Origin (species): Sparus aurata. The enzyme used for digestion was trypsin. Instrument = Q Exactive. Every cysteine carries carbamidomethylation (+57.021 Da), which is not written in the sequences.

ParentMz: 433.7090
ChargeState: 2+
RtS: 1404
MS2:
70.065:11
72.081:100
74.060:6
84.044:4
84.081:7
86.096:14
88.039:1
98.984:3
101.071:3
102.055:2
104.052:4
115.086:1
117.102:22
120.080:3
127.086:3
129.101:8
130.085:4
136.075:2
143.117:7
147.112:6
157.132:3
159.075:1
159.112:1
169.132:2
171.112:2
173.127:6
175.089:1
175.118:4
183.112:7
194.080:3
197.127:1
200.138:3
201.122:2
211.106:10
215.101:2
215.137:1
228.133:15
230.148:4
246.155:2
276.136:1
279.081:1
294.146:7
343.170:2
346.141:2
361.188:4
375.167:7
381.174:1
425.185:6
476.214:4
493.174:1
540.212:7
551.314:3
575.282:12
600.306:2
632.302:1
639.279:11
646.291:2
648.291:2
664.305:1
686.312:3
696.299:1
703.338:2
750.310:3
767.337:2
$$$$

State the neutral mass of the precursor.
865.403 Da, calculated as (m/z − 1.00728) × 2.

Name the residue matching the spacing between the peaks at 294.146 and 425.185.
Gap 131.039: methionine (M), residue mass 131.040.

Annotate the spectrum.
mz,ion
147.11,y1+ +K
294.15,y2+ +M(ox)
425.19,y3+ +M
540.21,y4+ +D
639.28,y5+ +V
767.34,y6+ +Q
228.13,b2+ +VQ
129.10,y1-H2O+
130.09,y1-NH3+
230.15,y2-CH4SO+
276.14,y2-H2O+
361.19,y3-CH4SO+
476.21,y4-CH4SO+
575.28,y5-CH4SO+
703.34,y6-CH4SO+
750.31,y6-NH3+
375.17,y6-H2O++
211.11,b2-NH3+
200.14,a2+
215.10,internal-VD
279.08,internal-MM(ox)
346.14,internal-VDM
493.17,internal-VDMM(ox)
72.08,imm. V
84.04,imm. Q-NH3
84.08,imm. K-NH3
88.04,imm. D
101.07,imm. Q
104.05,imm. M

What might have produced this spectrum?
{"VQVDMM(ox)K": "almost certain"}